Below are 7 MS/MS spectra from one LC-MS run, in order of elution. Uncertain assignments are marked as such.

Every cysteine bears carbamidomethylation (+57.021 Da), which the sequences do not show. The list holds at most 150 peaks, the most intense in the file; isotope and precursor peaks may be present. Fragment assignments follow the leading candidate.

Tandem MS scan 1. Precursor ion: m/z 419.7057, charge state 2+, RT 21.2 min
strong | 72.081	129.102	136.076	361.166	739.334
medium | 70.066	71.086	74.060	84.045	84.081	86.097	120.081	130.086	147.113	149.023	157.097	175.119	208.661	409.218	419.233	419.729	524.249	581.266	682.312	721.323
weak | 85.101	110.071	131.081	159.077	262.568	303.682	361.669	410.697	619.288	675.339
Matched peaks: 175.12 = y1 +R; 409.22 = y3 +SF; 581.27 = y5 +DG; 682.31 = y6 +T; 739.33 = y7 +G; 157.10 = b2 +VG; 721.32 = y7-H2O; 361.17 = y7-H2O++; 129.10 = a2; 410.70 = precursor-H2O++; 131.08 = int(GT-CO); 159.08 = int(GT); 72.08 = V immonium; 74.06 = T immonium; 120.08 = F immonium; 361.67 = y7-H2O++ iso1
Possible sequences:
1) VGTDGSFR (confidence 0.80)
2) none of these (confidence 0.20)

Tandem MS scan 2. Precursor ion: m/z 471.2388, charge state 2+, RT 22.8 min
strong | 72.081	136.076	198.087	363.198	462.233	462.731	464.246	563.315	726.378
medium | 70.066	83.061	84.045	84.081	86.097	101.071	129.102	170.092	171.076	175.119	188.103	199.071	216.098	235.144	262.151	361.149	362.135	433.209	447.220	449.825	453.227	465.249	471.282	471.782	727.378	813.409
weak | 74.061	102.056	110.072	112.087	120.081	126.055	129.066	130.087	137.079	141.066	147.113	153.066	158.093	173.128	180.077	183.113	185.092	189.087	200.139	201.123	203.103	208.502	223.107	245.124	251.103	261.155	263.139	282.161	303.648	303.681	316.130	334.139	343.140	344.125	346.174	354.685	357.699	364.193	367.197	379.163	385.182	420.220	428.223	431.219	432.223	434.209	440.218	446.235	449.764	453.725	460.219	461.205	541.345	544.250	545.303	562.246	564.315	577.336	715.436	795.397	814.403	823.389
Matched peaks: none made
Possible sequences: unassigned

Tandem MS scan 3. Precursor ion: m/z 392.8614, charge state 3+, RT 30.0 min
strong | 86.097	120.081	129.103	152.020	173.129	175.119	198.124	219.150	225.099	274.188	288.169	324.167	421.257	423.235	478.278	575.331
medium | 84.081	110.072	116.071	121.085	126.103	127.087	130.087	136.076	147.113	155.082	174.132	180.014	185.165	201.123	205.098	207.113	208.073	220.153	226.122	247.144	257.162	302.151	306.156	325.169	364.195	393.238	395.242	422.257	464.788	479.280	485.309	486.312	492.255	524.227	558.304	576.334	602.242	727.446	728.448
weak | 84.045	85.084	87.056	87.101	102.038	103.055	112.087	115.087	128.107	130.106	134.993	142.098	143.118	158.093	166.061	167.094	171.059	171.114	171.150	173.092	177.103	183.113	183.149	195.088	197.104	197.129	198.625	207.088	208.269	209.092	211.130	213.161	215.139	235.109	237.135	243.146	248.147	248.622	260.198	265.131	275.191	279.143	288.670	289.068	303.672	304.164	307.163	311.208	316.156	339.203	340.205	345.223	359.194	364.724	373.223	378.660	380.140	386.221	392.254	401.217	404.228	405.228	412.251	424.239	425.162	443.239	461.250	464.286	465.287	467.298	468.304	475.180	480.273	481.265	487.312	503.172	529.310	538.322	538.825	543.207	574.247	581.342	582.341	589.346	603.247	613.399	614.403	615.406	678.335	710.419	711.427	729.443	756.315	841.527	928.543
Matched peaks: none made
Possible sequences: no reliable match

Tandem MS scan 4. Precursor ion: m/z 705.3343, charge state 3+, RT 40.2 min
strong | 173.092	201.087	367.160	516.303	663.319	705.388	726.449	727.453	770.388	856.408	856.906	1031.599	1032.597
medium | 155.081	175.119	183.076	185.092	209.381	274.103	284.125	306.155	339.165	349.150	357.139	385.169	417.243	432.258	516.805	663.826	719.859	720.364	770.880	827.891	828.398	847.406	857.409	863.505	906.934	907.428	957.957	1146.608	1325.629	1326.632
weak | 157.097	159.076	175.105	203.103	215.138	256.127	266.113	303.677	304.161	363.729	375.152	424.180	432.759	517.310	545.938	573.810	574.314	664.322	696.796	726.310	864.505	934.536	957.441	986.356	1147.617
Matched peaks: none made
Possible sequences: unidentified

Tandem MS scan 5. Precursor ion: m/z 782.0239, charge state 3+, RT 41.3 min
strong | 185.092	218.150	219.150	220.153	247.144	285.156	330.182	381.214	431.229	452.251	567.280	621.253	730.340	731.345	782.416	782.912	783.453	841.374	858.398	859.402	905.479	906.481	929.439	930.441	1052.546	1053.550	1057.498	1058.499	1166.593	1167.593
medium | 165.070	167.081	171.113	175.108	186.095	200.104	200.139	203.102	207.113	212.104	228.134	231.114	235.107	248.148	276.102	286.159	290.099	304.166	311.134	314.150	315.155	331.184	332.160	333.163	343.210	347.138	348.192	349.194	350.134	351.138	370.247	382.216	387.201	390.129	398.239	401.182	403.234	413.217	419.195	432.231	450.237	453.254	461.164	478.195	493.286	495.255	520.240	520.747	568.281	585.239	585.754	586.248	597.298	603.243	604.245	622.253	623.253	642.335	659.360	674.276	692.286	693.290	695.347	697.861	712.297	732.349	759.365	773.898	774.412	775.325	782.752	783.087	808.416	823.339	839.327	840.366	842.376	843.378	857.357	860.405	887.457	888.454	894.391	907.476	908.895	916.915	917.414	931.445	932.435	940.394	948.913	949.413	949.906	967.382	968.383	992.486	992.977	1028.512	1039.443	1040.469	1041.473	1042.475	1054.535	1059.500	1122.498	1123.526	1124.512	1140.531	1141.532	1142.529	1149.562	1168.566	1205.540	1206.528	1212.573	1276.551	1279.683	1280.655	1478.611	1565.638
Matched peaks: none made
Possible sequences: no confident match

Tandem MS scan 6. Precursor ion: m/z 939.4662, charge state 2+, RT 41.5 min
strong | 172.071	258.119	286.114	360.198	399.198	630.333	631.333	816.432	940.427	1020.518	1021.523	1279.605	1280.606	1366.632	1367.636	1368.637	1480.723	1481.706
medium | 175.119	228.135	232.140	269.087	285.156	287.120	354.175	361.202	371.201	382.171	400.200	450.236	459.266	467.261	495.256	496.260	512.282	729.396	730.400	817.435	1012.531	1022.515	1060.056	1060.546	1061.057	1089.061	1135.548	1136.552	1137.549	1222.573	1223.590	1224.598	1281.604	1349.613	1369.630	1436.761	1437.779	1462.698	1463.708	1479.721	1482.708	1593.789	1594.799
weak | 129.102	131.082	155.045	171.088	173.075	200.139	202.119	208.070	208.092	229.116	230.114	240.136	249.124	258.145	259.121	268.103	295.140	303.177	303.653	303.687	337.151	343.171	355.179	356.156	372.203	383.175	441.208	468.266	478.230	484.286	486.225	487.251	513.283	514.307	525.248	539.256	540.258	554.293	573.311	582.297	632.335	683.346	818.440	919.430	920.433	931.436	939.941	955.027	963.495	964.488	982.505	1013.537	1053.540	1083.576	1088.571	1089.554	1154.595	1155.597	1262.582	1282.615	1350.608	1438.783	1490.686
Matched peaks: none made
Possible sequences: not identified

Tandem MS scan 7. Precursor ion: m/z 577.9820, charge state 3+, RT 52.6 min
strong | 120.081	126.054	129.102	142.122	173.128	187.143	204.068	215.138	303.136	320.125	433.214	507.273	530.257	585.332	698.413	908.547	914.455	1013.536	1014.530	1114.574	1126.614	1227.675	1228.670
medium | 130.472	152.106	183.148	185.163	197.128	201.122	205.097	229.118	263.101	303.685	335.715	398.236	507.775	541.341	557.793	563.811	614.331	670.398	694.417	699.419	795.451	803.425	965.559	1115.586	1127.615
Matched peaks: none made
Possible sequences: no reliable match

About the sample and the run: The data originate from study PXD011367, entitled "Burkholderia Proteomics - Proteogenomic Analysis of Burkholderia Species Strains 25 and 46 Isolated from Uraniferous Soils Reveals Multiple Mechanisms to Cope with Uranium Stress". The analysed material came from Burkholderia sp. H5.7(2011). The peptides result from digestion with trypsin. Measured on Q Exactive.